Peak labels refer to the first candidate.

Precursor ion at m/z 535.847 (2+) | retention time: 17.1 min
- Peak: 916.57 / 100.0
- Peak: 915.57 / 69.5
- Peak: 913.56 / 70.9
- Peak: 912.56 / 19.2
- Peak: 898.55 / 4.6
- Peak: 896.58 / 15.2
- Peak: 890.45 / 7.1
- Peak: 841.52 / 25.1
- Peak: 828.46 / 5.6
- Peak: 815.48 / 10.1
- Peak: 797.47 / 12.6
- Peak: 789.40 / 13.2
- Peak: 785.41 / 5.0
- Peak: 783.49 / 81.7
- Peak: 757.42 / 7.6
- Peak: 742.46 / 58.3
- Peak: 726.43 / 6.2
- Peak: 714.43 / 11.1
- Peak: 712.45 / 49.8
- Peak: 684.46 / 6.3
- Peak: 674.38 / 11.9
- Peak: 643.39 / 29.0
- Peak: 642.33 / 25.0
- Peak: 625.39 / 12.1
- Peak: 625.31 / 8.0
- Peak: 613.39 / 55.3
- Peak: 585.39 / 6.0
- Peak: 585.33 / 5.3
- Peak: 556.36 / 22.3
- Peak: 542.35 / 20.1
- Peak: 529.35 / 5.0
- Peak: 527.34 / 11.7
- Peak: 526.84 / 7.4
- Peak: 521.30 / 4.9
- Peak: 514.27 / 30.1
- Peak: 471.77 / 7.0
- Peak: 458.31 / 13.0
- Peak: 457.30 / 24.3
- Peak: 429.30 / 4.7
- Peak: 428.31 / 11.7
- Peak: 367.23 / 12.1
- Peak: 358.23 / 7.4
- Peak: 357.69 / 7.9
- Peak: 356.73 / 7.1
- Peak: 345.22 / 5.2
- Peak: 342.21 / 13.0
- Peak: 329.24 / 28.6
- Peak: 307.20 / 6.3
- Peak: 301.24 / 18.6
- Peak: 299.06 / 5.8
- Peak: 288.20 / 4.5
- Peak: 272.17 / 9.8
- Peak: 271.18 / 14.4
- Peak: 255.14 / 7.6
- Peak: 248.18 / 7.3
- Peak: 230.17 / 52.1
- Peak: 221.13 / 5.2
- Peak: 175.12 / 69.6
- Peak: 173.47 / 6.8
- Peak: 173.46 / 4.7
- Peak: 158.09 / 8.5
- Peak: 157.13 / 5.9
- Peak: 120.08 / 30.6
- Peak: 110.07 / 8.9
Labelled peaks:
y1 +R 175.12
y2 +I 288.20
y4 +VA 458.31
y5 +A 529.35
y6 +N 643.39
y7 +V 742.46
b1 +[+229.1629]-V 329.24
b2 +V 428.31
b3 +N 542.35
b4 +A 613.39
b5 +V 712.45
b6 +A 783.49
b7 +I 896.58
y1-17 158.09
y2-17 271.18
y3-17 342.21
a1 301.24
a4 585.39
a5 684.46
precursor-18(2+) 526.84
precursor-17(2+) 527.34
tag ion 230.17
Suggested sequence: [+229.1629]-VVNAVAIR
Match confidence: 99%
Alternatives: none
Chemical formula: C45[13C]4H88N13[15N]O12 | Calculated mass: 1069.6811 Da | Explained intensity: 47% | Bonds covered: 7 of 7 | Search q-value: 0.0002 | Organism: Chaetomium thermophilum | Neutral mass: 1069.679 Da | Order taken from the database: none
Likely also present: [+229.1629]-GAVVSATFQGANPR, charge 3, m/z 535.30; its peaks: y2 272.17, b2 358.23, b3 457.30, y5 514.27, b4 556.36, y6 642.33, b6 714.43, y7 789.40, b7 815.48, y8 890.45

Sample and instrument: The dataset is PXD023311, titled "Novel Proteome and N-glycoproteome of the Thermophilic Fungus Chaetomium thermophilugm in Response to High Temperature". Species of origin: Thermochaetoides thermophila. Sample details: strain: CGMCC 3.17990; material: mycelium; medium: CCM medium; time: 3 days growth; temperature: 30, 50 and 55 °C mixed in one TMT set; fraction: 9. The proteins had been digested by trypsin. Note that the data were acquired on Q Exactive Plus with HCD fragmentation.